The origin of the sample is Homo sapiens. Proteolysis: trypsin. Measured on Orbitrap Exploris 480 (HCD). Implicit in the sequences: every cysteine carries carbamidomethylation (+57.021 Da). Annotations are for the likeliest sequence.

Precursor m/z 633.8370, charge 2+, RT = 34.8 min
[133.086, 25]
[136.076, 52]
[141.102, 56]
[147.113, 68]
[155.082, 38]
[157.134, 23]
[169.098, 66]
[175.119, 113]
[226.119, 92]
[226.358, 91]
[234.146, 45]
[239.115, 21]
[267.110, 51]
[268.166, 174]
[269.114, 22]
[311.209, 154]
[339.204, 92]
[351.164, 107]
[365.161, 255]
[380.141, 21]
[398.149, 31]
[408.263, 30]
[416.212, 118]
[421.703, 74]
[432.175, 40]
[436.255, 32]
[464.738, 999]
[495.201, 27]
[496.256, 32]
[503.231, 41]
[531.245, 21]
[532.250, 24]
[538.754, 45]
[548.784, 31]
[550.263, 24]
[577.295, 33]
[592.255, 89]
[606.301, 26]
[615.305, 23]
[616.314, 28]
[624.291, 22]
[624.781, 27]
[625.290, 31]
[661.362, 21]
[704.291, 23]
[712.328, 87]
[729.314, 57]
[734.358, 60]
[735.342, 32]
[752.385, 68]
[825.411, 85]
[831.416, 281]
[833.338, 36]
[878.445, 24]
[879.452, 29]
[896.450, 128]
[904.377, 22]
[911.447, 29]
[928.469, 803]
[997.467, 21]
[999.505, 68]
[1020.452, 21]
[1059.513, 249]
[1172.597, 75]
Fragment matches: 175.12 -> y1 +R, 606.30 -> y5, 734.36 -> y7 +GA, 831.42 -> y8 +P, 416.21 -> y8(2+), 928.47 -> y9 +P, 464.74 -> y9(2+), 999.51 -> y10 +A, 548.78 -> y11(2+) +P, 577.30 -> y12(2+) +G, 268.17 -> b3 +LGP, 339.20 -> b4 +A, 436.26 -> b5 +P, 661.36 -> b8 +PGA, 911.45 -> y9-17, 311.21 -> a4, 408.26 -> a5, 141.10 -> int(PA-28), 155.08 -> int(GP), 169.10 -> int(PA), 226.12 -> int(GPA)
Peptide call: LGPAPPGAASICR, 99%
Elemental formula: C54H91N17O16S | Calculated mass: 1265.6550 Da | Mass error: +3.5 ppm | Matched intensity: 59% | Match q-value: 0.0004 | Protein match: Insulin receptor substrate 1 (IRS1, P35568) | Observed mass: 1265.659 Da